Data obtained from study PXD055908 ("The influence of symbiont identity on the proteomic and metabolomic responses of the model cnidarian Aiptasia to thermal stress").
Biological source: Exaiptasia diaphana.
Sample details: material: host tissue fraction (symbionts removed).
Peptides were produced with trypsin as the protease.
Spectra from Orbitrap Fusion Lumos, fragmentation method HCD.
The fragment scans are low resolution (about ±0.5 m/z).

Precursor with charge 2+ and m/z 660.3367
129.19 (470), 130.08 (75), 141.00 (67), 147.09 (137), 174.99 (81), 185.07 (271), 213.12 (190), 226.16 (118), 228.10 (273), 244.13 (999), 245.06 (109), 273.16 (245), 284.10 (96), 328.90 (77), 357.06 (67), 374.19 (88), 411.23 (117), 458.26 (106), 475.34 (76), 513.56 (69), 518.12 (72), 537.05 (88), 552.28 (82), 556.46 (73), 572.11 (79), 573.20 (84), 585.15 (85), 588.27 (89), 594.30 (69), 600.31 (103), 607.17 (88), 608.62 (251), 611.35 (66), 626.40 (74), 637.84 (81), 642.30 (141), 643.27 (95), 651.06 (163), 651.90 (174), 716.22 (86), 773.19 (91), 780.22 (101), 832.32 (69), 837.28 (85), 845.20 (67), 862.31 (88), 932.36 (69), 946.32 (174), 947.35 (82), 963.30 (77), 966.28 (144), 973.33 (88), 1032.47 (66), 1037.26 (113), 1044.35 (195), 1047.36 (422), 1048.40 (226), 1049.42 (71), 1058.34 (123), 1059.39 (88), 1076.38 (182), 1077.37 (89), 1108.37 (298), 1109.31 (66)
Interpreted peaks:
y2: 244.13
y1-H2O: 129.19
y9: 1047.36
b2: 273.16
y9 isotope: 1048.40
b9: 1076.38
b8-NH3 or y8: 946.32
y1: 147.09
y2-H2O: 226.16
y4: 458.26
b9 isotope: 1077.37
y10(2+): 588.27
b7: 862.31
b3: 374.19
y5: 573.20
b8: 963.30
y7: 832.32
b7-NH3: 845.20
b3-NH3: 357.06
What it could be:
  (+57.02)-SKTNC(+57.02)VDTIPK (0.60)
  SK(+57.02)TNC(+57.02)VDTIPK (0.10)
Positional isomers that this scan does not fully resolve.
Precursor neutral mass: 1318.659 Da